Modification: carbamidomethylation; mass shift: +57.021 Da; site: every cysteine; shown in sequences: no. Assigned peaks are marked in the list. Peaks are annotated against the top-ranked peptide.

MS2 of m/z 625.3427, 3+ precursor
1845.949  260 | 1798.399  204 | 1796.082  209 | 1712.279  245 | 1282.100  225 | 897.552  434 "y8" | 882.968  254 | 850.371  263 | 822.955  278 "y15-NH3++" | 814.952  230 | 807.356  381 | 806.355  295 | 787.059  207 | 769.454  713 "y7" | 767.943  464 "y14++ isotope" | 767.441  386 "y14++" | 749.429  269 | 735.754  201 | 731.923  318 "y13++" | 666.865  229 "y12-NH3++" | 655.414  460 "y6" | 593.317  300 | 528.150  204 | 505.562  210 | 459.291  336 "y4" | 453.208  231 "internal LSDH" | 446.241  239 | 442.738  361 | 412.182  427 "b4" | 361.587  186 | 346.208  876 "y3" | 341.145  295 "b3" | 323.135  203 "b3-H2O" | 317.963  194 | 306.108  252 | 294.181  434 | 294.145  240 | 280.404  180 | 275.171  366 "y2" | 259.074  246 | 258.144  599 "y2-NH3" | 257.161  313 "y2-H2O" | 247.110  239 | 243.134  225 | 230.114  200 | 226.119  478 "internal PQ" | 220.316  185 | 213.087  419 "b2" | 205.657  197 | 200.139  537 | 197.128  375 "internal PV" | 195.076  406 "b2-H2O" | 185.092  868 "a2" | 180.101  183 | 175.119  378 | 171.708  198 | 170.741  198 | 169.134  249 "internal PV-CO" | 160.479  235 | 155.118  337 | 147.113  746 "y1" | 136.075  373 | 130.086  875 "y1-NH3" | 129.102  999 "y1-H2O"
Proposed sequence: DPQALSDHLKNPVIAQK
How sure: 0.99
Molecular formula: C82H136N24O26
Calculated monoisotopic mass: 1873.0058 Da
Cleavages seen: 10 of 16
Protein's organism: Dicentrarchus labrax
Observed mass: 1873.006 Da

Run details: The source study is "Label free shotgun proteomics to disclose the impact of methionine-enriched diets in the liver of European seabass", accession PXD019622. Derived from Dicentrarchus labrax. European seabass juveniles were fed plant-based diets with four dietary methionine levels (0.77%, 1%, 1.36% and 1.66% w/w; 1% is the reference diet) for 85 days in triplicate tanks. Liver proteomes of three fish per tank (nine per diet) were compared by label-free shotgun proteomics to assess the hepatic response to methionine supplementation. Recorded for this sample: material: liver; time: 85 days of feeding. Digestion of the proteins employed trypsin. The instrument was Q Exactive.